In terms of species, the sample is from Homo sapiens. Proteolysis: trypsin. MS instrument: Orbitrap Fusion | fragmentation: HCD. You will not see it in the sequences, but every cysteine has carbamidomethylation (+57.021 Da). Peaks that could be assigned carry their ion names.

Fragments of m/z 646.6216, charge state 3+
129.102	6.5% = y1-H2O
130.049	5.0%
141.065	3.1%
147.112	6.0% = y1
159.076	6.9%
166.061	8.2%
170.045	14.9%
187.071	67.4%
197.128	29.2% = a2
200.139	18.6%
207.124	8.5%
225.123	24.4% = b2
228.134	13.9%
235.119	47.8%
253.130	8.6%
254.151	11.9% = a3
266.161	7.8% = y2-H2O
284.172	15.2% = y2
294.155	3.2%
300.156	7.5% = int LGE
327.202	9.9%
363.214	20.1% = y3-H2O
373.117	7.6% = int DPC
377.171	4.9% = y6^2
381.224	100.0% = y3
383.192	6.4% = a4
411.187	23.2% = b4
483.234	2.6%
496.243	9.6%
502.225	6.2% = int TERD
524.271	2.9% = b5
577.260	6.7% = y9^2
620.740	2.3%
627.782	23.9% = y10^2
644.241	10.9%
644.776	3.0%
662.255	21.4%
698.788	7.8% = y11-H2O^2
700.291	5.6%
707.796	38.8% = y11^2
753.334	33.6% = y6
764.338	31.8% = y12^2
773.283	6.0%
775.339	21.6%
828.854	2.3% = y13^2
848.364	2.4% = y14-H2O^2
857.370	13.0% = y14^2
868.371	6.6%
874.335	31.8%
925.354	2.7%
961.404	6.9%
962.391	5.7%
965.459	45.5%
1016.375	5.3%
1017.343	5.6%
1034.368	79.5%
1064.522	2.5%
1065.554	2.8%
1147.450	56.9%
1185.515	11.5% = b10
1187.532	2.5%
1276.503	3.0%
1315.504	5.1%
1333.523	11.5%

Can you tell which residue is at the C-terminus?
Lysine, written K.

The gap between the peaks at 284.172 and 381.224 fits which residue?
The gap amounts to 97.052; the matching residue is proline (P) at residue mass 97.053.

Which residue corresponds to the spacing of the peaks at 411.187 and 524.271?
Gap: 113.084 | Match: leucine or isoleucine (L/I) | Residue mass: 113.084

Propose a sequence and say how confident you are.
[Gln->pyro-Glu]-QLGELCTERDPCDPHK (0.99)
Probably mixed in: NLVPGESVYGEK (2+), giving 228.13 = b2, 327.20 = b3, 496.24 = y4, 965.46 = y9, 1064.52 = y10